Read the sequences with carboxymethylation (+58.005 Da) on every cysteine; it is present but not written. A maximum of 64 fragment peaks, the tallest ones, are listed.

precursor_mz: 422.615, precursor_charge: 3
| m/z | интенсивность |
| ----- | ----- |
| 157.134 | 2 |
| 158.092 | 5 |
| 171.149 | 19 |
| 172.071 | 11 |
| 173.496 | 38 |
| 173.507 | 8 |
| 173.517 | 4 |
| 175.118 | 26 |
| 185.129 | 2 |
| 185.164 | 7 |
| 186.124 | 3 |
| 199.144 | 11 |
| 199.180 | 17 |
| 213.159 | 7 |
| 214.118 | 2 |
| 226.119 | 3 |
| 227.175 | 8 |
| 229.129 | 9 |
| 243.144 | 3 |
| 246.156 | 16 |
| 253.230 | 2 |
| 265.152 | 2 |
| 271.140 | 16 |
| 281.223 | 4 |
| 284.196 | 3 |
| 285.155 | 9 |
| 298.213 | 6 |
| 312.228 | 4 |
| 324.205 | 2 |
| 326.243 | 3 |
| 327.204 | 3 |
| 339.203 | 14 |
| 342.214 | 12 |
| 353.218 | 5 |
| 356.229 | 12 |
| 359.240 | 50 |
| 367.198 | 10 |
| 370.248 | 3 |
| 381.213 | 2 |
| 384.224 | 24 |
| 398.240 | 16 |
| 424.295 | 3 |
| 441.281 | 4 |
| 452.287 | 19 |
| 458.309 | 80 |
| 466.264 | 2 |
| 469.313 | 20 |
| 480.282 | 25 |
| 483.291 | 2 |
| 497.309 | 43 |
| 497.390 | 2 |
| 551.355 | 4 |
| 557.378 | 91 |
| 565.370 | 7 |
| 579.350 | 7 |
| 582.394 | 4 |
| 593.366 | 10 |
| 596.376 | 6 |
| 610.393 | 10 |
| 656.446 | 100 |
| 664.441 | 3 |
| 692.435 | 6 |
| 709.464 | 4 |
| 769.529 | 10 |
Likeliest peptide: LLGNVIVVVLAR, probability 0.75 / LLGNVLVVVLAR, probability 0.20
Precursor neutral mass: 1264.823 Da
Peaks accounted for (top candidate):
* 175.118 = y1
* 246.156 = y2
* 359.240 = y3
* 458.309 = y4
* 557.378 = y5
* 656.446 = y6
* 769.529 = y7
* 227.175 = b2
* 284.196 = b3
* 398.240 = b4
* 497.309 = b5
* 610.393 = b6
* 709.464 = b7
* 158.092 = y1-NH3
* 229.129 = y2-NH3
* 342.214 = y3-NH3
* 441.281 = y4-NH3
* 381.213 = b4-NH3
* 480.282 = b5-NH3
* 593.366 = b6-NH3
* 692.435 = b7-NH3
* 199.180 = a2
* 370.248 = a4
* 469.313 = a5
* 582.394 = a6
* 157.134 = LA-CO internal
* 171.149 = VV-CO internal
* 172.071 = GN internal
* 185.129 = LA internal
* 185.164 = VI-CO internal
* 186.124 = NV-CO internal
* 199.144 = VV internal
* 213.159 = VI internal
* 214.118 = NV internal
* 271.140 = GNV internal
* 285.155 = LGN internal
* 298.213 = VVV internal
* 312.228 = VIV internal
* 327.204 = NVI internal
* 384.224 = LGNV internal

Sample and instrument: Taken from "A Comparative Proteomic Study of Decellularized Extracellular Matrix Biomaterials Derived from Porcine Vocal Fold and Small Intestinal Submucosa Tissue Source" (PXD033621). In terms of species, the sample is from Sus scrofa. Experimental condition: material: vocal fold; treatment: native (not decellularized). Digestion: trypsin. The experiment used Orbitrap Fusion as its mass spectrometer.